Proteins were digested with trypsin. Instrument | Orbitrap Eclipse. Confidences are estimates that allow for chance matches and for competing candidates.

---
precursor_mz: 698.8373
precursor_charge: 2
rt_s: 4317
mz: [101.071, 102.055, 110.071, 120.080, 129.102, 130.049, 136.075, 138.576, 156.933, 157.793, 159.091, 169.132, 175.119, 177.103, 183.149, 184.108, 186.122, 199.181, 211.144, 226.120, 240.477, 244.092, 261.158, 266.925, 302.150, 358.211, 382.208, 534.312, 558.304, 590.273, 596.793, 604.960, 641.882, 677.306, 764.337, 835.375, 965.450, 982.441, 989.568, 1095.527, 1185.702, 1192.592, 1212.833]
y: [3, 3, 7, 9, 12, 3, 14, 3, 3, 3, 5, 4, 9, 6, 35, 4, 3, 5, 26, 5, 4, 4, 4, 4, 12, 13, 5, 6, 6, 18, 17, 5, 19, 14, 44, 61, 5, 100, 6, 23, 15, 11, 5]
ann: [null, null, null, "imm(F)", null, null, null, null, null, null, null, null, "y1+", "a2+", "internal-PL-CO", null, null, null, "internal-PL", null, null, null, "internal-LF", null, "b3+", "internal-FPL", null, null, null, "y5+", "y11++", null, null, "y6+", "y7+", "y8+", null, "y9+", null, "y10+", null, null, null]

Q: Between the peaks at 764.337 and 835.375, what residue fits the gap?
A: For a gap of 71.038, the match is alanine (A), with residue mass 71.037.

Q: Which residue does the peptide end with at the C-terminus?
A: Arginine, i.e. R.

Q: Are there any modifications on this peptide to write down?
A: Yes, it has carbamidomethylation on C10.

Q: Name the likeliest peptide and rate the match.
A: GFPLFASSPC[+57.0215]SAR
How sure: confident, 99%